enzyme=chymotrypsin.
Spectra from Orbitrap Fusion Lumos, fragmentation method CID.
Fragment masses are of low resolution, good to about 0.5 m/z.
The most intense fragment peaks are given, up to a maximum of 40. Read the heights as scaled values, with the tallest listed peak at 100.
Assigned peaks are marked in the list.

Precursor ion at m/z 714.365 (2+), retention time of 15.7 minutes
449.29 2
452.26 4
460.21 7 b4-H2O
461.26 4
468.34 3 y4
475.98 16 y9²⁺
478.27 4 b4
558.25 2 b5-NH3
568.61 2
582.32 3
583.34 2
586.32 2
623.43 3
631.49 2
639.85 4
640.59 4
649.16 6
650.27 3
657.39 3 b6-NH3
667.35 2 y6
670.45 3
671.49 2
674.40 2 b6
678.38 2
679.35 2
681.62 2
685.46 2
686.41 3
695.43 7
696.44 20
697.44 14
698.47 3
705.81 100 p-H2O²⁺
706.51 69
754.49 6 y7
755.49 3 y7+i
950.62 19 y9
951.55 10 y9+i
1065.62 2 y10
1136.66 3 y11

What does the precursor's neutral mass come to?
Taking the proton mass 1.00728 off the m/z and then multiplying by 2 gives 1426.715 Da.

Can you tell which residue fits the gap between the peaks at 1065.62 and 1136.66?
The spacing of 71.04 matches alanine (A), whose residue mass is 71.04.

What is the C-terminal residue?
Leucine or isoleucine (L/I).

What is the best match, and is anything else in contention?
QYADPVSAQHAKL, probability 0.99